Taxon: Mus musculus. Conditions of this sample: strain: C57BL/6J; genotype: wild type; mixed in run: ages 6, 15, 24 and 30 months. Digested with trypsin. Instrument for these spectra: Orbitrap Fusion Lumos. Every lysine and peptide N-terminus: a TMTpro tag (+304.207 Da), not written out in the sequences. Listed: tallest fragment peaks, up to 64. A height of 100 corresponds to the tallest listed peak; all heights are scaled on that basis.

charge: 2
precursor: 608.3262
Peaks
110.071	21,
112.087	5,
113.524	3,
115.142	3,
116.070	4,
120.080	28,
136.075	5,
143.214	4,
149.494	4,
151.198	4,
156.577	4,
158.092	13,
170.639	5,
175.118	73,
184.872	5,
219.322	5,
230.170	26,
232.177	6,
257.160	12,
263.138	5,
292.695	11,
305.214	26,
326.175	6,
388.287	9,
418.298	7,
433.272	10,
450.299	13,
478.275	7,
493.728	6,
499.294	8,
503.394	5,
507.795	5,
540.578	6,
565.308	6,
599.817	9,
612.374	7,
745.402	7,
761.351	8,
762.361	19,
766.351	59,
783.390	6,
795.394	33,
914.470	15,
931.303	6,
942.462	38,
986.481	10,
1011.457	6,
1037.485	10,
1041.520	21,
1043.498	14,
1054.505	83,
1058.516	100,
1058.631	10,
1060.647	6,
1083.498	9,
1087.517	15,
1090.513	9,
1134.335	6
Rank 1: QW[Dioxidation]SGFVR
Assignment confidence: 0.90
Modified residues: dioxidation on W2
Formula: C49[13C]7H83N13[15N]2O15
Explained intensity: 38%
Bond coverage: 6 of 6
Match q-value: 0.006
Measured neutral mass: 1214.638 Da
Stretches of unproven order: none
Fragment annotation: R-17 immonium at 112.09, F immonium at 120.08, y1-17 at 158.09, y1 at 175.12, y2-17 at 257.16, intact tag at 305.21, b1 at 433.27, y4 at 478.28, y5 at 565.31, p-17^2 at 599.82, y6-17 at 766.35, b4 at 795.39, a5 at 914.47, b5 at 942.46